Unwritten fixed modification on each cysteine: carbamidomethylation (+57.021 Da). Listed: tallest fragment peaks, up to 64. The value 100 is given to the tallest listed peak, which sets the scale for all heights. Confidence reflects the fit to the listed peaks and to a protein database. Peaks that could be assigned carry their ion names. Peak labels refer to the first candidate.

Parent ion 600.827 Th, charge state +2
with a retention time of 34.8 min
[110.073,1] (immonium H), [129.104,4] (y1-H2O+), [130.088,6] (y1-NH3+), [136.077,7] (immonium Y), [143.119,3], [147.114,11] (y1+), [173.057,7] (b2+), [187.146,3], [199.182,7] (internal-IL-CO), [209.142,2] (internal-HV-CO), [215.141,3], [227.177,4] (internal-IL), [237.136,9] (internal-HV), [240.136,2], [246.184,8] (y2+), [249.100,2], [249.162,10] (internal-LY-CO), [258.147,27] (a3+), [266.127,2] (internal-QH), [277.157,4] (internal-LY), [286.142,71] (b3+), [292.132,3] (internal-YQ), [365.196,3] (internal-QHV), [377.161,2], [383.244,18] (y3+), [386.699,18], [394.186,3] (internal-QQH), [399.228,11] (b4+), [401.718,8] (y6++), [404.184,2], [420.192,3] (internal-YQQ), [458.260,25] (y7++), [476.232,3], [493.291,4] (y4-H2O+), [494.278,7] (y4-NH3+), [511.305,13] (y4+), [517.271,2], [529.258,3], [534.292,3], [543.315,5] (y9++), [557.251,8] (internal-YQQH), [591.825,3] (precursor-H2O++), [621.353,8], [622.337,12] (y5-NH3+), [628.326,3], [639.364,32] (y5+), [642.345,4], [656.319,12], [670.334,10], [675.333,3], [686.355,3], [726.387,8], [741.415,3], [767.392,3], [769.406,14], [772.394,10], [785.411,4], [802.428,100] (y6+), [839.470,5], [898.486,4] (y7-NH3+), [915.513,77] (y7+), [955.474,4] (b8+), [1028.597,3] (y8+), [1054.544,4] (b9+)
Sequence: DGILYQQHVK
Est. probability: 99%
Formula: C54H85N15O16 | Theoretical neutral mass: 1199.6299 Da | Species: Homo sapiens | Neutral mass: 1199.639 Da

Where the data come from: Species sampled: Homo sapiens. Enzyme: trypsin. Note that fragmentation was by HCD.